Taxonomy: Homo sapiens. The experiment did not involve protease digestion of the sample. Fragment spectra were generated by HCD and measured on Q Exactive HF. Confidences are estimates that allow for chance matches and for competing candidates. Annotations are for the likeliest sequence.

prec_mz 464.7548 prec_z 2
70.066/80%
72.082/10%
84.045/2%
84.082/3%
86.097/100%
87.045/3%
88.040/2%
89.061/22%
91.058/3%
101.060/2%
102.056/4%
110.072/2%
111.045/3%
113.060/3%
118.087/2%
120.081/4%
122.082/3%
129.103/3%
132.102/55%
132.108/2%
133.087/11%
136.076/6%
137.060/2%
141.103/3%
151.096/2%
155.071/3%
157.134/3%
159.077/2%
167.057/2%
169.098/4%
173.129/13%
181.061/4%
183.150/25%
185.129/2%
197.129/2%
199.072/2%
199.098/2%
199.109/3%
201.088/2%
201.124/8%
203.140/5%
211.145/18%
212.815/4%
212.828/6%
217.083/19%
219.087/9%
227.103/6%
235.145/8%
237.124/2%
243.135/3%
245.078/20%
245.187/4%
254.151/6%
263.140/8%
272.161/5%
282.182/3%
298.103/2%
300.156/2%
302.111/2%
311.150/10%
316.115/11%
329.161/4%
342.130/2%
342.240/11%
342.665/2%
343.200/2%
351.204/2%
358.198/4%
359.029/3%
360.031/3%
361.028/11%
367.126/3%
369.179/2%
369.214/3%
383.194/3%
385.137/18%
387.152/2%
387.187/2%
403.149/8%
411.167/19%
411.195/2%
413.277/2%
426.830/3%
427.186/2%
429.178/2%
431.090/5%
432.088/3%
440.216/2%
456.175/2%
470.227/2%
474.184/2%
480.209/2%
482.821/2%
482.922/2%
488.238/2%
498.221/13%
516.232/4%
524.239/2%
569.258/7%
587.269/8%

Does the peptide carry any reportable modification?
No, nothing to report.

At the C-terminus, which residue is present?
Leucine or isoleucine, symbol L/I.

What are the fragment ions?
86.097 → imm L/I
70.066 → imm P
132.102 → y1+
183.150 → int PI-CO
245.078 → b2+
217.083 → a2+
211.145 → int PI
385.137 → b4-H2O+
498.221 → b5-H2O+
173.129 → int SI-CO
342.240 → y3+
316.115 → b3+
403.149 → b4+
587.269 → b6+
201.124 → int SI
569.258 → b6-H2O+
254.151 → int ASI-H2O
272.161 → int ASI
102.056 → imm E
169.098 → int AP
516.232 → b5+
245.187 → y2+
282.182 → int IAP
369.214 → int SIAP
141.103 → int AP-CO
157.134 → int IA-CO
159.077 → int AS
185.129 → int IA
413.277 → y4+
88.040 → a1+
343.200 → int ASIA
488.238 → a5+
201.088 → int EA
84.045 → imm E-H2O
298.103 → b3-H2O+

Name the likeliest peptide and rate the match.
DEASIAPIL
Confidence: secure

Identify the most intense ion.
m/z 86.097 corresponds to imm L/I, i.e. the immonium ion of leucine or isoleucine.

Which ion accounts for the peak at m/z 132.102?
m/z 132.102: y1+, the last residue (L), charge 1+.

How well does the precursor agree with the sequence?
By calculation the m/z is 464.7529, which means an error of +4.0 ppm.

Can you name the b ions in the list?
b2, b3, b4, b5 and b6.